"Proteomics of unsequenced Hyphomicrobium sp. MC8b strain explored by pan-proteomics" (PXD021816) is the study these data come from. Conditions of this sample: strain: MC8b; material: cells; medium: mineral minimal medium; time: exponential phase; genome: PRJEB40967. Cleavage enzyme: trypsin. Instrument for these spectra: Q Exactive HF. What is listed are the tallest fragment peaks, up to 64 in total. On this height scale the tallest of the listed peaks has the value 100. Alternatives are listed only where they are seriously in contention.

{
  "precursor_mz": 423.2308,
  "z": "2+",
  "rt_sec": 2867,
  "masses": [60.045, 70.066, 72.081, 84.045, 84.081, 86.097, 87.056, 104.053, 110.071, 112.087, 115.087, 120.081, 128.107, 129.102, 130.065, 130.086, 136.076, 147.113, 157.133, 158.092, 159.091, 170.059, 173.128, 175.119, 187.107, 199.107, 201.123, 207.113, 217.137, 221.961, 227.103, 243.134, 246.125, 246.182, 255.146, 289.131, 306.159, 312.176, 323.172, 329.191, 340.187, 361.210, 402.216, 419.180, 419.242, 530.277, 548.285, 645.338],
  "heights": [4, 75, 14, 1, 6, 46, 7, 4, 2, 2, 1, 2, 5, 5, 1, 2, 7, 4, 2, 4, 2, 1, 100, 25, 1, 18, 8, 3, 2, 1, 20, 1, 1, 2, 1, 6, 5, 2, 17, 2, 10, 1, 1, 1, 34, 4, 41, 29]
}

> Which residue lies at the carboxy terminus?
Arginine (R)

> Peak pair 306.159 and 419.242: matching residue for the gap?
A gap of 113.083 fits leucine or isoleucine (L/I), residue mass 113.084.

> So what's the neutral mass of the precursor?
It is 844.447 Da, since (m/z − 1.00728) × 2 gives that value.

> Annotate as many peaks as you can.
- 175.12: y1 +R
- 306.16: y2 +M
- 419.24: y3 +L
- 548.29: y4 +E
- 645.34: y5 +P
- 323.17: y5^2
- 201.12: b2 +SL
- 158.09: y1-17
- 289.13: y2-17
- 402.22: y3-17
- 530.28: y4-18
- 60.05: a1
- 173.13: a2
- 199.11: internal-PE-28
- 227.10: internal-PE
- 243.13: internal-EL
- 340.19: internal-LPE
- 70.07: imm P
- 84.05: imm E-18
- 86.10: imm L/I
- 104.05: imm M
- 112.09: imm R-17

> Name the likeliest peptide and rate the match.
SLPELMR (0.98)

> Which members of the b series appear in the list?
b2.